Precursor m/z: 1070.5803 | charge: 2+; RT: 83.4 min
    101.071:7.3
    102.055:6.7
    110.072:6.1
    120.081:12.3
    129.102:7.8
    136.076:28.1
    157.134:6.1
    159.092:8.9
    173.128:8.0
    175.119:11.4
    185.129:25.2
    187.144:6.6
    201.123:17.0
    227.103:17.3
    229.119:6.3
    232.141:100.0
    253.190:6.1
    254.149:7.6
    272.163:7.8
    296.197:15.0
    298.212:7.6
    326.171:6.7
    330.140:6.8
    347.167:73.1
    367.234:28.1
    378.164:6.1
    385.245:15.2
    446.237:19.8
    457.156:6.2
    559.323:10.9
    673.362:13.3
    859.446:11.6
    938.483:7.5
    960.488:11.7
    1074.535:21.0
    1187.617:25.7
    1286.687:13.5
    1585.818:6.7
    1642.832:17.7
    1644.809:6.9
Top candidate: LALSLGGNQVLNTWNLVN[+0.9840]GR
Confidence: 99%
Mods: deamidation on N18; Chemical formula: C94H154N28O29; Calculated mass: 2139.1437 Da; Error: +1.1 ppm; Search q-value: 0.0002; From protein: Uncharacterized protein (CG12608, C5I7E2); Position in protein: 145-164; Organism: Drosophila melanogaster; Precursor neutral mass: 2139.146 Da; Order not shown by the fragments: L1-A2, G7-Q9
Annotated peaks:
- y1, 175.119
- y2, 232.141
- y3, 347.167
- y4, 446.237
- y5, 559.323
- y6, 673.362
- y7, 859.446
- y8, 960.488
- y9, 1074.535
- y10, 1187.617
- y11, 1286.687
- y14, 1585.818
- y15, 1642.832
- b2, 185.129
- b3, 298.212
- b4, 385.245
- y3-NH3, 330.140
- b4-H2O, 367.234
- a2, 157.134
- int. LS-CO, 173.128
- int. LS, 201.123
- int. ALS-H2O, 254.149
- int. ALS, 272.163
- Q immonium, 101.071
- W immonium, 159.092

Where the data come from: The biological material was derived from Drosophila melanogaster. Proteins were subjected to digestion with trypsin. Fragmentation by HCD; spectra measured on Q Exactive.